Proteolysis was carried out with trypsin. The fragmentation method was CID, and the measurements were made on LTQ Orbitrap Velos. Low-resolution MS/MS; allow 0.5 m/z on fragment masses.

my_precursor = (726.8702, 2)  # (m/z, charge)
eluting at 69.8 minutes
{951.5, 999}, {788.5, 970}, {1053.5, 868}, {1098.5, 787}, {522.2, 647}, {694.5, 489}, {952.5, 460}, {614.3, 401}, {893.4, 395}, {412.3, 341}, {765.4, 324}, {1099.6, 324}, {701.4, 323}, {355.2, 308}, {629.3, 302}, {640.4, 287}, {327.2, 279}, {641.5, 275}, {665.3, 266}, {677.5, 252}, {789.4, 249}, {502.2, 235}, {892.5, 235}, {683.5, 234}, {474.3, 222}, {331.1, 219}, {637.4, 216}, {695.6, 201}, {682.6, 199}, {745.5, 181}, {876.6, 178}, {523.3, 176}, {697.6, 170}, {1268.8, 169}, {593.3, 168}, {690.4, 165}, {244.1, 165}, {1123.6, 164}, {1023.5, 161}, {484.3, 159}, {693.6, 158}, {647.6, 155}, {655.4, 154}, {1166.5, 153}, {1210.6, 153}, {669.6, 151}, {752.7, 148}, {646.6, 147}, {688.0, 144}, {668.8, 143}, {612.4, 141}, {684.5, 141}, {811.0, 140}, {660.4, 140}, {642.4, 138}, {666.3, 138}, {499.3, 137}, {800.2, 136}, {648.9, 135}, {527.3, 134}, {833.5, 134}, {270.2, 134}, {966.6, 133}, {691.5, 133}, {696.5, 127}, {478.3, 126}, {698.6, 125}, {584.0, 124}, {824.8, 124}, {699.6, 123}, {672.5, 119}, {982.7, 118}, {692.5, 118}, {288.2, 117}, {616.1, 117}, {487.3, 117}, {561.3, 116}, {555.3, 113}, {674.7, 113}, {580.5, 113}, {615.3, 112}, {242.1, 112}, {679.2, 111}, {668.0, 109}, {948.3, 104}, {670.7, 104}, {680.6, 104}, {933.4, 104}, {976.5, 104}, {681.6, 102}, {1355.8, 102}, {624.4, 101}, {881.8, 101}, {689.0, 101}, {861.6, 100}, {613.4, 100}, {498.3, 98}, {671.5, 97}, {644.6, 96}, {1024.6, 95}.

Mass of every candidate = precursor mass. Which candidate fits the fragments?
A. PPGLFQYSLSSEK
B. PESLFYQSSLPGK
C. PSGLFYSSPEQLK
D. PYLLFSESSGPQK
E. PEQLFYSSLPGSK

C
b and y ions matched in the spectrum: 2 for A, 3 for B, 12 for C, 4 for D and 6 for E.

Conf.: confident
Assigned peaks:
m/z 614.3: y5+
m/z 701.4: y6+
m/z 788.5: y7+
m/z 951.5: y8+
m/z 1098.5: y9+
m/z 1268.8: y11+
m/z 1355.8: y12+
m/z 242.1: b3+
m/z 355.2: b4+
m/z 502.2: b5+
m/z 665.3: b6+
m/z 484.3: b5-H2O+
m/z 327.2: a4+
m/z 474.3: a5+
m/z 615.3: y5+ isotope
m/z 666.3: b6+ isotope
m/z 789.4: y7+ isotope
m/z 952.5: y8+ isotope
m/z 1099.6: y9+ isotope